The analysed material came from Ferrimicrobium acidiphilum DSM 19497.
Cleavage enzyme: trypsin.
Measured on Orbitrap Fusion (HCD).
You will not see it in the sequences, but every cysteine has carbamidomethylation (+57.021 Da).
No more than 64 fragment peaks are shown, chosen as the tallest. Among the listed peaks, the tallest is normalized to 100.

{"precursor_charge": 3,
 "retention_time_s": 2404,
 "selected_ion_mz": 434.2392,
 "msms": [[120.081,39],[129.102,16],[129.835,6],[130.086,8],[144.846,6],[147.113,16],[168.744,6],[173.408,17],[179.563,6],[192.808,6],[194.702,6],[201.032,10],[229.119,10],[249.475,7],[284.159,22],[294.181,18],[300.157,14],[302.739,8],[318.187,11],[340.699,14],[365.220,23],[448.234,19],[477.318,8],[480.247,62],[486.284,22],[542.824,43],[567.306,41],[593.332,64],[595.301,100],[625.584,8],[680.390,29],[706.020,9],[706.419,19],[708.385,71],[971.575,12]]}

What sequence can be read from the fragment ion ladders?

Precursor record: m/z 434.2392 | charge 3+ | neutral mass 1299.696 Da.

y series read C-terminus first; origin at water plus a proton (19.018):
y1 147.113: +128.095 = K
y2 294.181: +147.068 = F
y3 365.220: +71.039 = A
y4 480.247: +115.027 = D
y5 593.332: +113.085 = L/I
y6 706.419: +113.087 = L/I
Step from the last y ion to MH+: 594.28 = a gap, not read here

Reading from the N-terminal end, the b series starts at a proton (1.007):
b ion 448.234: +447.227 = a gap, not read here
b ion 595.301: +147.067 = F
b ion 708.385: +113.084 = L/I

The steps fix <gap 447.227>FLLDAFK, where a mass stands for residues that they leave open. I and L are not distinguished.

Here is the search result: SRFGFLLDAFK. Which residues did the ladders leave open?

447.227 = SRFG (calculated 447.223)
Its calculated mass is 1299.698 Da, and the precursor gives 1299.696.

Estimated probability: 0.99
Fragment ions: 147.113 y1, 294.181 y2, 365.220 y3, 480.247 y4, 593.332 y5, 706.419 y6, 448.234 b4, 595.301 b5, 708.385 b6, 129.102 y1-H2O, 130.086 y1-NH3, 567.306 a5, 680.390 a6, 229.119 internal-LD, 300.157 internal-LDA, 120.081 F immonium